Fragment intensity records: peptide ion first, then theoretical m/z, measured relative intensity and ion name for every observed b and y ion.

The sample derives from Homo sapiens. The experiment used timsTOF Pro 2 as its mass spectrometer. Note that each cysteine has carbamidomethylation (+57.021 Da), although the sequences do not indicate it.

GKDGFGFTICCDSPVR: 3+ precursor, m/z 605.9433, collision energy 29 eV
371.240 90 y3
447.184 97 y7^2+
458.272 41 y4
573.299 47 y5
709.330 59 b7
733.330 47 y6
810.378 69 b8
893.360 100 y7

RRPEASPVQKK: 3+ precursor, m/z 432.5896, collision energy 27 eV
270.156 67 b4^2+
313.210 32 b2
349.191 100 b6^2+
397.717 48 b7^2+
403.266 57 y3
447.251 69 b8^2+
511.281 31 b9^2+
539.305 82 b4
599.388 11 y5
893.495 34 b8

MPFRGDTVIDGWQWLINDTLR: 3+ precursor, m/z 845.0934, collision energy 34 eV
422.748 35 y7^2+
452.721 40 b8^2+
566.776 62 b10^2+
589.292 100 b5
595.287 59 b11^2+
618.321 53 y5
688.327 42 b12^2+
701.367 83 y11^2+
704.318 27 b6
731.405 27 y6
752.356 50 b13^2+
844.489 82 y7
845.396 31 b14^2+
901.938 36 b15^2+
904.435 13 b8
915.481 91 y15^2+
1017.519 14 b9
1030.568 18 y8
1132.546 32 b10
1158.627 31 y9
1189.567 90 b11
1344.706 17 y10
1375.646 60 b12
1503.705 14 b13
1516.754 13 y12

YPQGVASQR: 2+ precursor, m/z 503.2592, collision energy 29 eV
389.182 7 b3
390.210 36 y3
461.247 61 y4
545.272 33 b5
560.315 25 y5
616.309 8 b6
617.337 100 y6
703.341 18 b7
745.395 70 y7
831.400 6 b8
842.448 20 y8

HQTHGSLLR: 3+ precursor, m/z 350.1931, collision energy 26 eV
252.619 30 b4^2+
266.125 100 b2
288.203 19 y2
367.172 26 b3
401.287 21 y3
456.257 7 y8^2+
488.319 33 y4
504.231 21 b4
545.341 29 y5
648.285 20 b6
682.399 30 y6

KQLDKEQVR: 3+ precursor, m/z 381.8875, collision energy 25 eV
257.161 10 b2
274.187 20 y2
330.195 10 y5^2+
370.245 11 b3
387.709 9 y6^2+
402.246 43 y3
435.738 6 b7^2+
444.251 9 y7^2+
485.272 9 b4
531.289 100 y4
659.383 40 y5
774.410 23 y6
870.468 4 b7
887.495 7 y7

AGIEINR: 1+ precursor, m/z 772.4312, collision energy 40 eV
242.150 34 b3
289.162 100 y2
371.193 50 b4
402.246 47 y3
484.277 50 b5
531.289 44 y4
598.320 54 b6

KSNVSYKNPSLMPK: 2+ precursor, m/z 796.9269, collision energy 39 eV
244.166 49 y2
375.206 26 y3
429.246 36 b4
488.290 27 y4
516.278 20 b5
672.375 100 y6
679.341 43 b6
786.418 46 y7
807.436 20 b7
914.513 43 y8
921.479 26 b8
1105.564 21 b10
1164.608 57 y10
1218.648 49 b11
1349.688 10 b12
1464.751 10 y13